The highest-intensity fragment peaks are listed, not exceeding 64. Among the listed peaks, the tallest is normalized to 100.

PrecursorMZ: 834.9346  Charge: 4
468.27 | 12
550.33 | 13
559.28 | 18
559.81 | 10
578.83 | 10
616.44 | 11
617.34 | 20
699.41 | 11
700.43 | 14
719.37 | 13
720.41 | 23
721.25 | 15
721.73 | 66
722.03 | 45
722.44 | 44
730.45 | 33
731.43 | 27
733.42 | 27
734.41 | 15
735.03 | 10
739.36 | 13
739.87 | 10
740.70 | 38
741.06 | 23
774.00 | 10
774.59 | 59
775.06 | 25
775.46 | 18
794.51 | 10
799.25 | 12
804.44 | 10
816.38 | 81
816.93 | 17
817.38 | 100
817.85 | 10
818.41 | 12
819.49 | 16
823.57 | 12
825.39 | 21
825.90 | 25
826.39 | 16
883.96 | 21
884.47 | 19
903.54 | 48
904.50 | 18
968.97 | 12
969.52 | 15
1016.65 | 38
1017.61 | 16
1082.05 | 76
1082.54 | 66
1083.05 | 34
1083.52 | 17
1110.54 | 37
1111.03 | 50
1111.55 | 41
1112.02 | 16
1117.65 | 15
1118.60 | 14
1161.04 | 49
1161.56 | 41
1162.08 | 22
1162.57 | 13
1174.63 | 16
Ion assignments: y19 2+ (1082.05) | y19 3+ (721.73) | y21 3+ (774.59) | y20 2+ (1111.03) | y21 2+ (1161.04) | b6 (903.54) | b7 (1016.65) | b4 (733.42) | y15 2+ (883.96) | b6 M+1 (904.50) | y14 2+ (819.49) | b9 (1174.63) | b7 M+1 (1017.61) | b4 M+1 (734.41) | b8 (1117.65)
Potential peptides: {"[+304.2054]-EALDLGITGPEGIEISRPEELEAEATHR": "very likely"}
Modified residues: an iTRAQ 8-plex tag on the N-terminus
Molecular formula: C136[13C]7H234N39[15N]O51
Intensity explained: 32%
Cleavages seen: 7 of 27
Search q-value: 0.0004
From protein: Dihydropyrimidinase-related protein 5 (DPYSL5, Q9BPU6)
Protein positions: 204-231
Organism: Homo sapiens
Observed mass: 3335.709 Da

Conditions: The sample was sourced from Homo sapiens. Sample details: material: brain frontal lobe extract; clinical group: non-dementia postmortem; extract: streptavidin affinity capture eluate with biotinylated somatostatin peptide baits; mixed baits: SST28, SST14, SST14Δ7–10 control. Proteins were proteolysed with trypsin. For these measurements the instrument was Orbitrap Fusion ETD and fragmentation was done by CID. Fragment masses are of low resolution, good to about 0.5 m/z.